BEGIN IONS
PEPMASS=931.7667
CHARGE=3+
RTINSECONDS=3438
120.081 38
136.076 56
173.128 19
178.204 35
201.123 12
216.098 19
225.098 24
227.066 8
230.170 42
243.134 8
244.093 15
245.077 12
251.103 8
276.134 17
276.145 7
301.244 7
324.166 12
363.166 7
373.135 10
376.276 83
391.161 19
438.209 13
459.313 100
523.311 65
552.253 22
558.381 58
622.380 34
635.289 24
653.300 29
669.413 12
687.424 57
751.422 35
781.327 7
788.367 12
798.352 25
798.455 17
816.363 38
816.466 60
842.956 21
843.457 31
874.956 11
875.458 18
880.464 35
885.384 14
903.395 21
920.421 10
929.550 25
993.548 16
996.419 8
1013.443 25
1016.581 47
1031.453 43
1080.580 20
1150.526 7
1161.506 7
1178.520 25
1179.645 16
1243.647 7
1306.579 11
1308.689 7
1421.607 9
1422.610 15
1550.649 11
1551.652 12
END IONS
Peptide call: HSVNNTYSQFQDEYSLEEVM(ox)K(tmt)
Estimated probability: 0.99
Next best: none
Mods: oxidation on M20 and a TMT 6/10/11-plex tag on K21
Elemental formula: C118[13C]4H182N29[15N]O43S
Intensity explained: 88%
Bonds covered: 19 of 20
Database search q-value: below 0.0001
Organism: Mus musculus
Neutral mass: 2792.278 Da
Order not shown by the fragments: H1-S2
Matched peaks: 459.313 is y2-CH4SO; 376.276 is y1; 523.311 is y2; 816.466 is y5-CH4SO; 558.381 is y3-CH4SO; 687.424 is y4-CH4SO; 136.076 is immonium Y; 1016.581 is y7-CH4SO; 1031.453 is b9; 230.170 is intact tag; 120.081 is immonium F; 816.363 is b7; 880.464 is y5; 751.422 is y4; 622.380 is y3; 653.300 is b6; 929.550 is y6-CH4SO; 1013.443 is b9-H2O; 798.352 is b7-H2O; 1178.520 is b10; 635.289 is b6-H2O; 225.098 is b2; 552.253 is b5; 903.395 is b8; 1080.580 is y7; 216.098 is int(NT); 391.161 is int(FQD); 173.128 is int(SL-CO); 276.134 is int(QF); 1179.645 is y8-CH4SO; 993.548 is y6; 244.093 is int(QD); 1422.610 is b12 iso1; 885.384 is b8-H2O; 438.209 is b4; 788.367 is a7; 1551.652 is b13 iso1; 201.123 is int(SL); 245.077 is int(DE); 324.166 is b3; 1306.579 is b11; 1550.649 is b13; 373.135 is int(QDE); 1421.607 is b12; 243.134 is int(LE); 227.066 is int(DE-H2O); 251.103 is int(YS); 1308.689 is y9-CH4SO; 1150.526 is a10; 1243.647 is y8; 363.166 is int(SQF)

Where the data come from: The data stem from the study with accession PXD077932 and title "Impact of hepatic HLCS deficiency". Source species: Mus musculus. Proteolysis was carried out with trypsin. Mass spectrometer: Orbitrap Fusion Lumos. Fragmentation method: HCD.